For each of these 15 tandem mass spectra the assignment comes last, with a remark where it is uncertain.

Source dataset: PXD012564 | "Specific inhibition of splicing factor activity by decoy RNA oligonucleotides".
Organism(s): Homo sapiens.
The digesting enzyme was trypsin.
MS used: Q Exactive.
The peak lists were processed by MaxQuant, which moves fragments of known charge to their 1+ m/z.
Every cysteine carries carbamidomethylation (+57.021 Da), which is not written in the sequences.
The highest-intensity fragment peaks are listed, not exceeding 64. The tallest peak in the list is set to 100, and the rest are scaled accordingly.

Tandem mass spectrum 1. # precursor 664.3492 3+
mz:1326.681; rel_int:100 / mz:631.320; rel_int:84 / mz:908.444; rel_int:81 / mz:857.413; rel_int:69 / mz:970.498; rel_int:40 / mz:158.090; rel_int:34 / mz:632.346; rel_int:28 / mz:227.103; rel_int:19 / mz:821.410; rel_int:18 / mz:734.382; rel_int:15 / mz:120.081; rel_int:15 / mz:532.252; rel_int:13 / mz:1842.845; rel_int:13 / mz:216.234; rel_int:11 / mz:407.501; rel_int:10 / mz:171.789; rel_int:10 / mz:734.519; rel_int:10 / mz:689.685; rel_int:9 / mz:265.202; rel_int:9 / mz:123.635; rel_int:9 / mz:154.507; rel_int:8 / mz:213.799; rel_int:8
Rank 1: RIDM(ox)VPELLSSNLCSLK (prob. 0.99)
What each peak is:
631.320	b5
908.444	y8
857.413	b7
970.498	b8
227.103	internal PE
821.410	y7
734.382	y6
532.252	b4

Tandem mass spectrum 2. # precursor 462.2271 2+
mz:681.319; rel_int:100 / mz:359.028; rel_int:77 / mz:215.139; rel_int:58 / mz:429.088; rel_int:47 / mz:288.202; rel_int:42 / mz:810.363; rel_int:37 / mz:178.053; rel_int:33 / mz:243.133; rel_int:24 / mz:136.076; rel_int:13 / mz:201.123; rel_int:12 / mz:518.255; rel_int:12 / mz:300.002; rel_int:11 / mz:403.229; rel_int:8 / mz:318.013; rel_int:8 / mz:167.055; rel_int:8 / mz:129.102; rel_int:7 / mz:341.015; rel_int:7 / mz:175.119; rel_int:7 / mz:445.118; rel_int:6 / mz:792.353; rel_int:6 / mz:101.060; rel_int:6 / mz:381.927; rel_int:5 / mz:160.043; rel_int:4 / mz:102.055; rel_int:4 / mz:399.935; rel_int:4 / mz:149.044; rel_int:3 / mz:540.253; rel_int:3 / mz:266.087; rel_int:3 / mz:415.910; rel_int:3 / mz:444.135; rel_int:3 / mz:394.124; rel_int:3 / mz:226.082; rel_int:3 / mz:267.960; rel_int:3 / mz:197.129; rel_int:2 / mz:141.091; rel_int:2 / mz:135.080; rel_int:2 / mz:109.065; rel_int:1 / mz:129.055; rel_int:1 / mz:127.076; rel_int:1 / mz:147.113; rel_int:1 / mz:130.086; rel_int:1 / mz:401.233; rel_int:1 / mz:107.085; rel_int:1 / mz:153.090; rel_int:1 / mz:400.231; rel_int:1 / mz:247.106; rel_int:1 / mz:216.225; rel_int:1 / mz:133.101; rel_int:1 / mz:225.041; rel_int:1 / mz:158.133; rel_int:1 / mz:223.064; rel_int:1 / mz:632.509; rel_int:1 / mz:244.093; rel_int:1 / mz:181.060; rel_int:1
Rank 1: LEYDDLR (prob. 0.99)
What each peak is:
681.319	y5
215.139	a2
288.202	y2
810.363	y6
243.133	b2
136.076	imm Y
518.255	y4
403.229	y3
175.119	y1
792.353	y6-H2O
102.055	imm E
394.124	internal YDD

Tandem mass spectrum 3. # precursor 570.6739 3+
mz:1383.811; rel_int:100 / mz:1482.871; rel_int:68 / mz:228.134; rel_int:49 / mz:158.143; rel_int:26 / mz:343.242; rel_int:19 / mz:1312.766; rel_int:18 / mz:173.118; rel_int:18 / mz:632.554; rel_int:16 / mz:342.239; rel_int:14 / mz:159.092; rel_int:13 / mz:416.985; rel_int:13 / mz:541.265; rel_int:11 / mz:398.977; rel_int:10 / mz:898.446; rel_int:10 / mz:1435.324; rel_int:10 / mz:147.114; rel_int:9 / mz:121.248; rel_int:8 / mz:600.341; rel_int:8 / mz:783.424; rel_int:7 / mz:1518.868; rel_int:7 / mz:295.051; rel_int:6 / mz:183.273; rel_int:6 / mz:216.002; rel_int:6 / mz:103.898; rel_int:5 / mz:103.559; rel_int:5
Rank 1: LNVAIVRPSIVGASWK (prob. 0.90)
What each peak is:
1383.811	y13
1482.871	y14
228.134	b2
1312.766	y12
159.092	imm W
147.114	y1
600.341	y11²⁺

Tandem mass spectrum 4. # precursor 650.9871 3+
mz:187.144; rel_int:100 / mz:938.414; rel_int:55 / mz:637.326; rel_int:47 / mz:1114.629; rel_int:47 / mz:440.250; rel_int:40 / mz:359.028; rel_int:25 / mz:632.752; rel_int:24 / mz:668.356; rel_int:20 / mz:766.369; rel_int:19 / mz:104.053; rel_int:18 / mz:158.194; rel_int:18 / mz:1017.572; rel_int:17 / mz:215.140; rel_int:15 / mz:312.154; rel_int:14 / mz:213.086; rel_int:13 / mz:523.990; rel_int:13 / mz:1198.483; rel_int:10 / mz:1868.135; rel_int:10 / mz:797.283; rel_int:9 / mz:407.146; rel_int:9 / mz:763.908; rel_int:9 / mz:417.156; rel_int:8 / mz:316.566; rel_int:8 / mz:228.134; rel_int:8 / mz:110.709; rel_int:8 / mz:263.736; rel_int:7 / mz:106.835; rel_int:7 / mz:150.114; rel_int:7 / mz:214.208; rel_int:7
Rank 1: TIPGTALVEMGDEYAVER (prob. 0.90)
What each peak is:
187.144	a2
938.414	y8
637.326	y5
440.250	internal PGTAL
766.369	y6
104.053	imm M
215.140	b2

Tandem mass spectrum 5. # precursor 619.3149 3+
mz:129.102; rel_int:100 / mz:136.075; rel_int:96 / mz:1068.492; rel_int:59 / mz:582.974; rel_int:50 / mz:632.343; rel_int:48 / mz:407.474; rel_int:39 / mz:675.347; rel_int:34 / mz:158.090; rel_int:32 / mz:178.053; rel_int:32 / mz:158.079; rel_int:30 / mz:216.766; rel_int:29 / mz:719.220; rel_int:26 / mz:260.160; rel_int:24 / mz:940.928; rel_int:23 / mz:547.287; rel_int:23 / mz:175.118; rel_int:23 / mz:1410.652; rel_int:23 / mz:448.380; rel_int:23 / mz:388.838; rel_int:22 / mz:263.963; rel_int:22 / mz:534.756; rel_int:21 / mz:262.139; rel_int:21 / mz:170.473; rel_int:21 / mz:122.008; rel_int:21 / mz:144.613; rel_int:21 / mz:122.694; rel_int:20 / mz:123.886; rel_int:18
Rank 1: KVTAM(ox)QLYECQLIDK (prob. 0.90)
What each peak is:
129.102	y1-H2O
136.075	imm Y
1068.492	y8
675.347	b6
547.287	b5
534.756	y8²⁺
262.139	y2

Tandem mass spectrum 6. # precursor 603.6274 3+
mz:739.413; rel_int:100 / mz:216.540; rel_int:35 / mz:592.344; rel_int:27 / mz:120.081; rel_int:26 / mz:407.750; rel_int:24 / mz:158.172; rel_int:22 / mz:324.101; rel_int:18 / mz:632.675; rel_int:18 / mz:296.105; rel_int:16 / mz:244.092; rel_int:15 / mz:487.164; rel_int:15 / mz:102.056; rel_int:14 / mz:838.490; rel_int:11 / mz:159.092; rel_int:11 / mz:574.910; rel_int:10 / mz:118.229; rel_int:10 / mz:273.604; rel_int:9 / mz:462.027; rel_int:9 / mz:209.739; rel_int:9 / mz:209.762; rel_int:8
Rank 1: YCYLQNEVFGLFQK (prob. 0.90)
What each peak is:
739.413	y6
592.344	y5
120.081	imm F
324.101	b2
296.105	a2
244.092	internal NE
487.164	b3
102.056	imm E
838.490	y7

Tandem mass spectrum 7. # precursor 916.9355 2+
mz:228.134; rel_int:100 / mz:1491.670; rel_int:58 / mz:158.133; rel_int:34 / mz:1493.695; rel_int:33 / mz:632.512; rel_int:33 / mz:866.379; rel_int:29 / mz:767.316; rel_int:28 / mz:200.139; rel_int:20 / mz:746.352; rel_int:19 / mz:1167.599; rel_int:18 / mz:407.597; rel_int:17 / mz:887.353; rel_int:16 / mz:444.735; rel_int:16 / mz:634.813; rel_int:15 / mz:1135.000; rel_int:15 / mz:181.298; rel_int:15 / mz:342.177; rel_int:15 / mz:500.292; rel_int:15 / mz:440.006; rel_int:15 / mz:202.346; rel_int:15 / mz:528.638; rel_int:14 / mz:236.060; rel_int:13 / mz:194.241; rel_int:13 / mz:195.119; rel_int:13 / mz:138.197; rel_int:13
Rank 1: NLNPNDSIVVNSCQMK (prob. 0.90)
What each peak is:
228.134	b2
1491.670	y13
866.379	y7
767.316	y6
200.139	a2
746.352	y13²⁺
342.177	b3

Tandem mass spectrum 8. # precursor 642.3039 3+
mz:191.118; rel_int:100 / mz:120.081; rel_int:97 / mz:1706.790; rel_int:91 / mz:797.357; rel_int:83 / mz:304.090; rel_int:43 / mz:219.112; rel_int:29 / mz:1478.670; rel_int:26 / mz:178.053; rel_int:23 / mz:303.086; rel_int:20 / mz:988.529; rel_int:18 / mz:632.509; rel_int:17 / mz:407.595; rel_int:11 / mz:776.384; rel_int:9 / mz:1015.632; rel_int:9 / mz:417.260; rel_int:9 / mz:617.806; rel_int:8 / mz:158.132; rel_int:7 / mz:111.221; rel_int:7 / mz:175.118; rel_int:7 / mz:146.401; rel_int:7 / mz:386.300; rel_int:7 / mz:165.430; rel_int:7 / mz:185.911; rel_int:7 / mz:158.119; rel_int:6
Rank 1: AFLDEDDMSLEEIKNR (prob. 0.90)
What each peak is:
191.118	a2
120.081	imm F
1706.790	y14
797.357	y13²⁺
219.112	b2
1478.670	y12
988.529	y8
417.260	y3
617.806	y10²⁺
175.118	y1

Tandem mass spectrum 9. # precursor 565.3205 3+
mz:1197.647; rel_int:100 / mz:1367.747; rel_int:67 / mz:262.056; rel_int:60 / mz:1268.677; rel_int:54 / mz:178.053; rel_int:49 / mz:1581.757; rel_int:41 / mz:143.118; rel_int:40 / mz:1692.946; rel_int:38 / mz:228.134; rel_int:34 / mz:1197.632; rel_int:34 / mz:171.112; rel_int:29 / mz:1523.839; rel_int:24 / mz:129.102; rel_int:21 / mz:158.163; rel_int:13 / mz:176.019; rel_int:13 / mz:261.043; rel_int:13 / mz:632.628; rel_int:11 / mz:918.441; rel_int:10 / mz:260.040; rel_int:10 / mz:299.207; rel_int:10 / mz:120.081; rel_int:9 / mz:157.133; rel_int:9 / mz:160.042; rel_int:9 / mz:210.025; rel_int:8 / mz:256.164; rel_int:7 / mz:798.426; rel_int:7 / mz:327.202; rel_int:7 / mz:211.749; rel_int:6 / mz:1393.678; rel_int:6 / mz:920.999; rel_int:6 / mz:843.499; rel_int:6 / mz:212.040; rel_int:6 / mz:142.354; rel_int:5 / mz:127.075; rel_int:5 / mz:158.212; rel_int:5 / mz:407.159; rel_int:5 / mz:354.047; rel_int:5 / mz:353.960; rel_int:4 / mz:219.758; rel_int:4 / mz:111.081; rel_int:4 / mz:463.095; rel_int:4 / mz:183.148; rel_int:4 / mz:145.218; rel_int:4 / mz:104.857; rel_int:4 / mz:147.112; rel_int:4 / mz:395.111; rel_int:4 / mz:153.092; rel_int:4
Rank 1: VAGVVAPTLPREDLEK (prob. 0.90)
What each peak is:
1197.647	y10
1367.747	y12
1268.677	y11
143.118	a2
228.134	b3
171.112	b2
1523.839	y14
129.102	y1-H2O
299.207	a4
256.164	internal GVV
327.202	b4
147.112	y1

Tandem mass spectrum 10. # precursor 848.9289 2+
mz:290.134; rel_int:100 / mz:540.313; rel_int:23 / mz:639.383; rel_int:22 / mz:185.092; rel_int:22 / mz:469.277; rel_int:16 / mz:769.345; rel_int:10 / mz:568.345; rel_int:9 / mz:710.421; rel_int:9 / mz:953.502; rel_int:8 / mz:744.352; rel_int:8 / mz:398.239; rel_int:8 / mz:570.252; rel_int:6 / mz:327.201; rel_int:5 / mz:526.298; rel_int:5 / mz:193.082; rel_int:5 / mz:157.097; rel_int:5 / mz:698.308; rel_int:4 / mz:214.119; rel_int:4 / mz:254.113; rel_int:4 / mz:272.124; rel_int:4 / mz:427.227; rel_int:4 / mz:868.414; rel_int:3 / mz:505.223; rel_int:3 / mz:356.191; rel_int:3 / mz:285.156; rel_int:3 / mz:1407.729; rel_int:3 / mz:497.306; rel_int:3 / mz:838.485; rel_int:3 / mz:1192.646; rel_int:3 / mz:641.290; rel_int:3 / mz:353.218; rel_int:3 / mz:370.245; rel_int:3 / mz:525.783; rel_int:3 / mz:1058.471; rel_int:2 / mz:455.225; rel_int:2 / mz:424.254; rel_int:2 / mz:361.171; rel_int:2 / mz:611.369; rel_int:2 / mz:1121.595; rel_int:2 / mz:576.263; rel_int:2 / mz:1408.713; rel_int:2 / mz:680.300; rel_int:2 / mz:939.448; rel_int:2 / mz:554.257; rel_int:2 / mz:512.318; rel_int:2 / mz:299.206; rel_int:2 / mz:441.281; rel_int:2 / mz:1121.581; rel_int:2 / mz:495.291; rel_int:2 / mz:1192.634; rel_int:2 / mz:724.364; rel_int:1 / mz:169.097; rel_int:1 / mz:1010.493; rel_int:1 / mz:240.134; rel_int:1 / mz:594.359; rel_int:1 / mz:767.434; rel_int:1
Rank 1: AAALAAAVAQDPAASGAPSS (prob. 0.99)
What each peak is:
290.134	y3
540.313	b7
639.383	b8
185.092	internal PS
469.277	b6
710.421	b9
953.502	b11
744.352	y9
398.239	b5
327.201	b4
193.082	y2
157.097	internal PS-CO
214.119	b3
272.124	y3-H2O
505.223	y6
1407.729	b17
838.485	b10
370.245	a5
1058.471	y12
455.225	internal PAASGA
361.171	y4
1121.595	b13
576.263	y7
512.318	a7
299.206	a4
441.281	a6
1192.634	b14
169.097	internal PA
240.134	internal PAA

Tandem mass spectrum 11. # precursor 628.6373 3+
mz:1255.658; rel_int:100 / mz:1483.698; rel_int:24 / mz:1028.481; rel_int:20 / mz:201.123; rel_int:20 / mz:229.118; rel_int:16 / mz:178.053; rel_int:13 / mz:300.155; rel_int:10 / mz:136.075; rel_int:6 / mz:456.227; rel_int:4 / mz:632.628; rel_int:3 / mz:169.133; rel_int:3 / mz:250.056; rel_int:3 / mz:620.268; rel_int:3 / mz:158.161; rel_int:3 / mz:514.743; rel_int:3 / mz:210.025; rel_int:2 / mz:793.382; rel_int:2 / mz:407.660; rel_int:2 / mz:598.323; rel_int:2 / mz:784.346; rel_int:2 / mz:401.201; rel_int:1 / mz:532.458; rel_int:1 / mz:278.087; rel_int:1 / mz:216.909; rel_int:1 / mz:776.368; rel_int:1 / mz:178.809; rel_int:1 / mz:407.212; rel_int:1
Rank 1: DLATPVMQPCTALDSHK (prob. 0.90)
What each peak is:
1483.698	y13
1028.481	y9
201.123	a2
229.118	b2
300.155	b3
456.227	internal PVMQ
514.743	y9²⁺
401.201	b4

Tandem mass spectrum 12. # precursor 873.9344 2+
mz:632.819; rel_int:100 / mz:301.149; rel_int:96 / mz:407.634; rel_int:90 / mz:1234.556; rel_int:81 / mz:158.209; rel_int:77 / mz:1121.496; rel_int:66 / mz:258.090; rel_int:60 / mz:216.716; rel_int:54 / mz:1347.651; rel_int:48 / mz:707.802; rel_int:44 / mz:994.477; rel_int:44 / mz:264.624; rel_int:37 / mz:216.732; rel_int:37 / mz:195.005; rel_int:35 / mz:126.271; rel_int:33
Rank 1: GSGVVIIMDVYSYSEK (prob. 0.90)
What each peak is:
301.149	b4
1234.556	y10
1121.496	y9
1347.651	y11

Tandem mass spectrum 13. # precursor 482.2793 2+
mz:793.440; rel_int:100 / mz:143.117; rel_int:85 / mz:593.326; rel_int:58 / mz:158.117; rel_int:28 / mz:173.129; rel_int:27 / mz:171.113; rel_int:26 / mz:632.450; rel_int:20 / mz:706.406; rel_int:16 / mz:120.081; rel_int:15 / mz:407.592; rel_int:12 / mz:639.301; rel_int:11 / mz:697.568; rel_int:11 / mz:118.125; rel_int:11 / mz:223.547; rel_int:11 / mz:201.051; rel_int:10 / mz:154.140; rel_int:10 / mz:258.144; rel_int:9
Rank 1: GLSLGFLEK (prob. 0.90)
What each peak is:
793.440	y7
143.117	a2
593.326	y5
171.113	b2
706.406	y6
120.081	imm F
258.144	b3

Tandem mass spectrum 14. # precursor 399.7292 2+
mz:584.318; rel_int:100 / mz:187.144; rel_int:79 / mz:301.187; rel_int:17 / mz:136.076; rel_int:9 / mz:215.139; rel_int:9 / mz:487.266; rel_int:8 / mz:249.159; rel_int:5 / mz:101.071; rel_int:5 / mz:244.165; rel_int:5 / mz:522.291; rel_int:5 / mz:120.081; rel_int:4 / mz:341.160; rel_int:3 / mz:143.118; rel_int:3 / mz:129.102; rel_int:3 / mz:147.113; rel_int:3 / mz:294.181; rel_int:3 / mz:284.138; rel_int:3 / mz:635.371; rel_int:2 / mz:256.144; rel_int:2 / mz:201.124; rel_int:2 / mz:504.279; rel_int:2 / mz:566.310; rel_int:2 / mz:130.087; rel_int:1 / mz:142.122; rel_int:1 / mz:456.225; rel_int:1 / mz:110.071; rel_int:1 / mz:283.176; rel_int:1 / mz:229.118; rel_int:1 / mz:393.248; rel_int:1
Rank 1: TLPWGPK (prob. 0.99)
What each peak is:
584.318	y5
187.144	a2
301.187	y3
215.139	b2
487.266	y4
244.165	y2
341.160	internal PWG
129.102	y1-H2O
147.113	y1
294.181	b3-H2O
284.138	internal PW
256.144	internal PW-CO
130.087	y1-NH3
283.176	y3-H2O

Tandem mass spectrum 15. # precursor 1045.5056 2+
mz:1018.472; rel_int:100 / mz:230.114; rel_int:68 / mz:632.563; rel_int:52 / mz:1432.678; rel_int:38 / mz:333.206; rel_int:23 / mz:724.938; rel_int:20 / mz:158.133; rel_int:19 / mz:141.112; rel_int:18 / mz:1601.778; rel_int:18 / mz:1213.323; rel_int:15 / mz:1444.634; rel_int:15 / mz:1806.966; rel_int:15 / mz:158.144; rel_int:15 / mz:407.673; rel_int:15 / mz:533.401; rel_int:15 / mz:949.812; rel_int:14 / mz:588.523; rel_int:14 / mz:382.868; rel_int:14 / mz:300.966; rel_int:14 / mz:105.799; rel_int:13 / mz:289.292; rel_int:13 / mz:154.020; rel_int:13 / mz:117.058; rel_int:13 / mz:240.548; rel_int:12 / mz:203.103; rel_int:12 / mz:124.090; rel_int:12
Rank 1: TQLEWTEAILEDEQTQR (prob. 0.60) or something unlisted (prob. 0.40)
What each peak is:
1018.472	y8
230.114	b2
1432.678	y12